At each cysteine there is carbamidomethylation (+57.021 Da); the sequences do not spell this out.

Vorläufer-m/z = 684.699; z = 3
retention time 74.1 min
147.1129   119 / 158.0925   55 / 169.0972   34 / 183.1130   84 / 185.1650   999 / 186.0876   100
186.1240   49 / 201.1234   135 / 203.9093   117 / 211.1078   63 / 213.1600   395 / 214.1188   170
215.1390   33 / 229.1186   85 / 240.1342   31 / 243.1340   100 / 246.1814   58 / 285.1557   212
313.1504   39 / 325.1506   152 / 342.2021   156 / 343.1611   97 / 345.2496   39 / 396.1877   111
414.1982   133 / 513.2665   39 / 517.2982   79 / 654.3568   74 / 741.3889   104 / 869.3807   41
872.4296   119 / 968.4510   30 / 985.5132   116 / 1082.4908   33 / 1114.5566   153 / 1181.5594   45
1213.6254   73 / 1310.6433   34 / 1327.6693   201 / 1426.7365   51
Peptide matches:
#1 VIEVNAVNVELMSHGDVVK: 0.99
Modified residues: none | Theoretical neutral mass: 2051.0721 Da | Intensity explained: 87% | Cleavages seen: 14 of 18
Annotated peaks:
147.1129   119 [y(1)] / 158.0925   55 [int NA-CO] / 169.0972   34 [?] / 183.1130   84 [?] / 185.1650   999 [a(2)] / 186.0876   100 [int NA]
186.1240   49 [int VN-CO] / 201.1234   135 [int EV-CO] / 203.9093   117 [?] / 211.1078   63 [int EV-H2O] / 213.1600   395 [b(2)] / 214.1188   170 [int VN]
215.1390   33 [int IE-CO] / 229.1186   85 [int EV] / 240.1342   31 [?] / 243.1340   100 [int IE] / 246.1814   58 [y(2)] / 285.1557   212 [int VNA]
313.1504   39 [?] / 325.1506   152 [int EVN-H2O] / 342.2021   156 [b(3)] / 343.1611   97 [int EVN] / 345.2496   39 [y(3)] / 396.1877   111 [?]
414.1982   133 [int EVNA] / 513.2665   39 [?] / 517.2982   79 [y(5)] / 654.3568   74 [y(6)] / 741.3889   104 [y(7)] / 869.3807   41 [?]
872.4296   119 [y(8)] / 968.4510   30 [?] / 985.5132   116 [y(9)] / 1082.4908   33 [?] / 1114.5566   153 [y(10)] / 1181.5594   45 [?]
1213.6254   73 [y(11)] / 1310.6433   34 [y(12)-NH3] / 1327.6693   201 [y(12)] / 1426.7365   51 [y(13)]

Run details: The digest was prepared with trypsin. Source instrument: Q Exactive.